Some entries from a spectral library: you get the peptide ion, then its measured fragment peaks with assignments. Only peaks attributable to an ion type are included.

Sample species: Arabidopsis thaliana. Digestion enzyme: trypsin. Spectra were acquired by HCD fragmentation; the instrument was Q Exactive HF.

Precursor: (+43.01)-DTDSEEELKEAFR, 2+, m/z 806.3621
moz=120.081, intensity=56, ann=immonium F
moz=131.046, intensity=20, ann=a1
moz=158.093, intensity=12, ann=y1-NH3
moz=159.040, intensity=38, ann=b1
moz=175.119, intensity=67, ann=y1
moz=189.087, intensity=28, ann=internal-TD-CO
moz=199.072, intensity=47, ann=internal-TD-H2O
moz=203.067, intensity=10, ann=internal-DS
moz=217.082, intensity=73, ann=internal-TD
moz=241.081, intensity=20, ann=internal-EE-H2O
moz=242.077, intensity=23, ann=b2-H2O
moz=259.092, intensity=20, ann=internal-EE
moz=260.089, intensity=13, ann=b2
moz=286.103, intensity=18, ann=internal-TDS-H2O
moz=304.113, intensity=11, ann=internal-TDS
moz=305.161, intensity=11, ann=y2-NH3
moz=314.098, intensity=28, ann=internal-DSE-H2O
moz=322.188, intensity=21, ann=y2
moz=332.109, intensity=16, ann=internal-DSE
moz=346.125, intensity=15, ann=internal-SEE
moz=357.104, intensity=32, ann=b3-H2O
moz=375.116, intensity=16, ann=b3
moz=393.225, intensity=74, ann=y3
moz=444.136, intensity=12, ann=b4-H2O
moz=462.147, intensity=12, ann=b4
moz=475.170, intensity=10, ann=internal-SEEE
moz=502.265, intensity=13, ann=y8-H2O(2+)
moz=504.257, intensity=10, ann=y4-H2O
moz=511.267, intensity=11, ann=y8(2+)
moz=522.268, intensity=83, ann=y4
moz=619.309, intensity=26, ann=y10(2+)
moz=633.334, intensity=11, ann=y5-NH3
moz=650.362, intensity=97, ann=y5
moz=676.819, intensity=11, ann=y11(2+)
moz=727.344, intensity=10, ann=y12(2+)
moz=763.445, intensity=96, ann=y6
moz=874.478, intensity=16, ann=y7-H2O
moz=892.490, intensity=83, ann=y7
moz=1003.524, intensity=20, ann=y8-H2O
moz=1004.515, intensity=13, ann=y8-NH3
moz=1021.535, intensity=100, ann=y8
moz=1132.562, intensity=15, ann=y9-H2O
moz=1150.574, intensity=46, ann=y9
moz=1219.588, intensity=10, ann=y10-H2O
moz=1237.605, intensity=58, ann=y10
moz=1352.625, intensity=27, ann=y11
Estimated confidence: 0.90

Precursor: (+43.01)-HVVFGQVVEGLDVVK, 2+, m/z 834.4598
moz=120.081, intensity=52, ann=immonium F
moz=129.103, intensity=28, ann=y1-H2O
moz=130.087, intensity=15, ann=y1-NH3
moz=147.113, intensity=24, ann=y1
moz=153.077, intensity=44, ann=a1
moz=181.073, intensity=84, ann=b1
moz=246.182, intensity=14, ann=y2
moz=252.146, intensity=10, ann=a2
moz=280.141, intensity=100, ann=b2
moz=333.157, intensity=17, ann=internal-FGQ
moz=379.211, intensity=27, ann=b3
moz=432.225, intensity=12, ann=internal-VFGQ
moz=460.279, intensity=12, ann=y4
moz=630.380, intensity=21, ann=y6
moz=759.424, intensity=12, ann=y7
moz=858.494, intensity=16, ann=y8
moz=1142.649, intensity=18, ann=y11
moz=1289.711, intensity=18, ann=y12
Estimated confidence: 0.90